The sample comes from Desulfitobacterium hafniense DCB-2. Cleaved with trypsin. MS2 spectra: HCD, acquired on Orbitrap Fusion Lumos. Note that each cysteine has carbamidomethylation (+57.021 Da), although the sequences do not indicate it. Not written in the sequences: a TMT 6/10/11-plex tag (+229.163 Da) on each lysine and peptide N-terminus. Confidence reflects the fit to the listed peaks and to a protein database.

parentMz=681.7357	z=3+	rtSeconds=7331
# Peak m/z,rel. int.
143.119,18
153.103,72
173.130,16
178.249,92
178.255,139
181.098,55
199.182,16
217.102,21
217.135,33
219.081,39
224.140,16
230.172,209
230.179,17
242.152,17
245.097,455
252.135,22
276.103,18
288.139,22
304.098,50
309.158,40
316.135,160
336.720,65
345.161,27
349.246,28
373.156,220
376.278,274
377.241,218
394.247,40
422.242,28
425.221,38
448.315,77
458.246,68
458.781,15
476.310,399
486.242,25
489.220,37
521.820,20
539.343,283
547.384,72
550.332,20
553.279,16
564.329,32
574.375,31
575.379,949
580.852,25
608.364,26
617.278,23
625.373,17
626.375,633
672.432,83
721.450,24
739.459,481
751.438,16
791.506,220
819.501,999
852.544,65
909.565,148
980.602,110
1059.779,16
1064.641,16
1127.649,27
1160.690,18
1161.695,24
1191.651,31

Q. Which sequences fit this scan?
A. FVVPFPM[+15.9949]AGILSYK
Confidence: secure
Competing matches: n/a

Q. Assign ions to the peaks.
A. 217.102 = internal-PM[+15.9949]-CO | 219.081 = internal-M[+15.9949]A | 230.172 = intact tag | 242.152 = internal-AGI | 245.097 = internal-PM[+15.9949] | 276.103 = internal-M[+15.9949]AG | 316.135 = internal-PM[+15.9949]A | 349.246 = a1 | 373.156 = internal-PM[+15.9949]AG | 376.278 = y1 | 377.241 = b1 | 448.315 = a2 | 476.310 = b2 | 486.242 = internal-PM[+15.9949]AGI | 489.220 = internal-PFPM[+15.9949] | 539.343 = y2 | 547.384 = a3 | 564.329 = y8++ | 575.379 = b3 | 608.364 = y3-H2O | 617.278 = internal-PFPM[+15.9949]AG | 626.375 = y3 | 672.432 = b4 | 721.450 = y4-H2O | 739.459 = y4 | 791.506 = a5 | 819.501 = b5 | 852.544 = y5 | 909.565 = y6 | 980.602 = y7 | 1127.649 = y8 | 1160.690 = y9-CH4SO | 1161.695 = y9-CH4SO iso1 | 1191.651 = b9

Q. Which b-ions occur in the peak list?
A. b1, b2, b3, b4, b5 and b9.

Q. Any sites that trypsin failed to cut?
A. It has none.

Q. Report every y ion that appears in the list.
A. y1, y2, y3, y4, y5, y6, y7 and y8.

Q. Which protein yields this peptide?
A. Flagellar Assembly Protein A N-terminal region domain-containing protein (Dhaf_4099, B8FTL6), residues 40 to 53.